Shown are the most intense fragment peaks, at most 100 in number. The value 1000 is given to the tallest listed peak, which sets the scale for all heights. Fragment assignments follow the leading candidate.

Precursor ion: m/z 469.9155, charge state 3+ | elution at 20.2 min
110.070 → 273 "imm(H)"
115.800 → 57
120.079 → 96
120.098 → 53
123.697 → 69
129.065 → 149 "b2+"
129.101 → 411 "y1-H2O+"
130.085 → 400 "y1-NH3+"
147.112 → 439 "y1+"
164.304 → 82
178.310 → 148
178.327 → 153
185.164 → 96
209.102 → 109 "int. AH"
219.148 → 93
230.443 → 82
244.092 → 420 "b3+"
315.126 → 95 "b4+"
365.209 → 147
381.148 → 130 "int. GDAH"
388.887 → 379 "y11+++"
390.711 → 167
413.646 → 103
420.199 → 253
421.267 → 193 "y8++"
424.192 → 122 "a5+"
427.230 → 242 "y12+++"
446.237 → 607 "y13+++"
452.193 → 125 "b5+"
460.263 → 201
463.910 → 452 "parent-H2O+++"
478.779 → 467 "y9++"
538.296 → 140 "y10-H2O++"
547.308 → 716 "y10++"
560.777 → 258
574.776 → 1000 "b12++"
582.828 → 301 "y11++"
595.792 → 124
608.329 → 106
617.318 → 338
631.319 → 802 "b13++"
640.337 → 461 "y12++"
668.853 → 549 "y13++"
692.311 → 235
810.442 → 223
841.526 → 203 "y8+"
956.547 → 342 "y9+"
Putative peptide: AGDAHDGASRPLIK - very strong
PTMs: none; Mass error: -1.4 ppm; Share of listed intensity explained: 76%; Bonds covered: 8 of 13; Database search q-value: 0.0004; Residues the ladder does not order: G7-L12

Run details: The study covers Yarrowia lipolytica and Rhodotorula toruloides. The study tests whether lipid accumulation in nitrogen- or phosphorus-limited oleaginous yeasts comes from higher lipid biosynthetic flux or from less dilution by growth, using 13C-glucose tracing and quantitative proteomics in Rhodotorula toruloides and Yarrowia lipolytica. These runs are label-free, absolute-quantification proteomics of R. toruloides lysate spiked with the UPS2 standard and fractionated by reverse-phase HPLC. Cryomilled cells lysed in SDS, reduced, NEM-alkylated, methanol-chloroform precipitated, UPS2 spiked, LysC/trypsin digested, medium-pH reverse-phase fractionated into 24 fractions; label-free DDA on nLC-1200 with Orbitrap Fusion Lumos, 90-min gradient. Experimental condition: strain: IFO0880; material: cells; method: label-free data-dependent acquisition, Orbitrap Fusion Lumos. Enzyme used for proteolysis: trypsin. Fragmentation was carried out by HCD.